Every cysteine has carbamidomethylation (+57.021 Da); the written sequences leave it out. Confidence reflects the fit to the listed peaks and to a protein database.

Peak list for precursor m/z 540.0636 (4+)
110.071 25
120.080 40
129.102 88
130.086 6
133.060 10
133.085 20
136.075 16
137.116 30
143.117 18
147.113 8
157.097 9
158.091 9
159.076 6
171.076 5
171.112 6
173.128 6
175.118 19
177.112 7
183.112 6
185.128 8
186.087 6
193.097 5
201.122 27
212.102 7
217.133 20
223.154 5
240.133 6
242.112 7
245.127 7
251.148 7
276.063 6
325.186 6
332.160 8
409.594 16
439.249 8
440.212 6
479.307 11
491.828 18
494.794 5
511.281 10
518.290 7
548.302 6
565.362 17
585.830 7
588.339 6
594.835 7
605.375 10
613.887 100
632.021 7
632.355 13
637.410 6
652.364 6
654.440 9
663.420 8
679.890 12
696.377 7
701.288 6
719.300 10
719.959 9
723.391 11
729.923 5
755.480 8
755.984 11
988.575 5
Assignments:
120.08 Imm-F
158.09 y1-NH3
175.12 y1
276.06 b2
332.16 int(PFS)
409.59 y10^3
491.83 y8^2
565.36 y9^2
605.38 y10-NH3^2
613.89 y10^2
637.41 y5-NH3
654.44 y5
663.42 y11^2
701.29 b7-H2O
719.30 b7
719.96 y12^2
755.48 y13^2
755.98 y13^2 M+1
Suggested sequence: DCTSALALVPFSIKPLLRR
ID confidence: 99%
Elemental formula: C97H165N27O26S | Error: +5.2 ppm | Explained intensity: 38% | Organism: Homo sapiens | Residues whose order the peaks leave open: D1-C2, T3-L6, S12-K14, P15-R18

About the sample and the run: The sample was obtained from Homo sapiens. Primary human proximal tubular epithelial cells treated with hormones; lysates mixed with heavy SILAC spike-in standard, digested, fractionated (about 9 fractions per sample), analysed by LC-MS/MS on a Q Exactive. Experimental condition: material: primary proximal tubular epithelial cells; method: SILAC spike-in (heavy reference), Q Exactive. Fragmentation used: HCD.